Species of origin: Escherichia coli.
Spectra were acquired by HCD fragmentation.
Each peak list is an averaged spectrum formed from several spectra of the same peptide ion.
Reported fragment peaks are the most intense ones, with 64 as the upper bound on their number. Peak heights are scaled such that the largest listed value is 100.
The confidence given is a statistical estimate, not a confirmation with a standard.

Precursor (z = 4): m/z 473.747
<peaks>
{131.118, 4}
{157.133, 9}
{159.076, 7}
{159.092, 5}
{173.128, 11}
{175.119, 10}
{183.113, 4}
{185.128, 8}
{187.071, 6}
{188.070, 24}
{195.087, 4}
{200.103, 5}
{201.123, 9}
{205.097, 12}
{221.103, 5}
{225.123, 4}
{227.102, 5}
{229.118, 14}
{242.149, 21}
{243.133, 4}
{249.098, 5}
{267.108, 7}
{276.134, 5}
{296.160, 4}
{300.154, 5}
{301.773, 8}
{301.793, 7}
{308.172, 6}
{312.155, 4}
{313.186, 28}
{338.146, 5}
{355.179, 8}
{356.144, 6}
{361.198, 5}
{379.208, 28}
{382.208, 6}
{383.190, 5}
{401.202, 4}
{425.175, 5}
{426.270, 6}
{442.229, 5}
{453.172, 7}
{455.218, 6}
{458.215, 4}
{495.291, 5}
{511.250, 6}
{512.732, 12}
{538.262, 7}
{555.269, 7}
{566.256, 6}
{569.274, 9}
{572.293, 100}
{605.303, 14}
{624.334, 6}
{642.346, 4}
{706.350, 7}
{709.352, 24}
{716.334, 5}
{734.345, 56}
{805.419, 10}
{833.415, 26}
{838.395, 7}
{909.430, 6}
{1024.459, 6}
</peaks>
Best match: IQALESILDAEHPNWR
Confidence: 99%
Mods: none | Chemical formula: C84H130N24O26 | Calculated mass: 1890.9588 Da | Cleavages seen: 12 of 15 | Protein: Phage shock protein B (pspB, P0AFM9) | Protein positions: 57-72 | Protein's organism: Escherichia coli | Stretches of unproven order: I1-Q2, E5-S6, P13-N14
Fragment ions:
<peaks>
{131.118, 4} ?
{157.133, 9} internal AL-CO
{159.076, 7} internal DA-CO
{159.092, 5} immonium W
{173.128, 11} internal SI-CO
{175.119, 10} y1
{183.113, 4} internal SI-H2O
{185.128, 8} internal AL
{187.071, 6} internal DA
{188.070, 24} ?
{195.087, 4} ?
{200.103, 5} internal QA
{201.123, 9} internal SI
{205.097, 12} ?
{221.103, 5} ?
{225.123, 4} b2-NH3
{227.102, 5} ?
{229.118, 14} internal LD
{242.149, 21} b2
{243.133, 4} internal LE
{249.098, 5} internal EH-H2O
{267.108, 7} internal EH
{276.134, 5} ?
{296.160, 4} b3-NH3
{300.154, 5} internal LDA
{301.773, 8} ?
{301.793, 7} ?
{308.172, 6} ?
{312.155, 4} ?
{313.186, 28} b3
{338.146, 5} internal AEH
{355.179, 8} y5++
{356.144, 6} ?
{361.198, 5} y2
{379.208, 28} ?
{382.208, 6} ?
{383.190, 5} ?
{401.202, 4} internal ALES
{425.175, 5} ?
{426.270, 6} b4
{442.229, 5} internal QALE
{453.172, 7} internal DAEH
{455.218, 6} y7++
{458.215, 4} y3-NH3
{495.291, 5} ?
{511.250, 6} ?
{512.732, 12} y8++
{538.262, 7} ?
{555.269, 7} y4-NH3
{566.256, 6} ?
{569.274, 9} y9++
{572.293, 100} y4
{605.303, 14} ?
{624.334, 6} b6-H2O
{642.346, 4} b6
{706.350, 7} ?
{709.352, 24} y5
{716.334, 5} ?
{734.345, 56} ?
{805.419, 10} ?
{833.415, 26} ?
{838.395, 7} y6
{909.430, 6} y7
{1024.459, 6} y8
</peaks>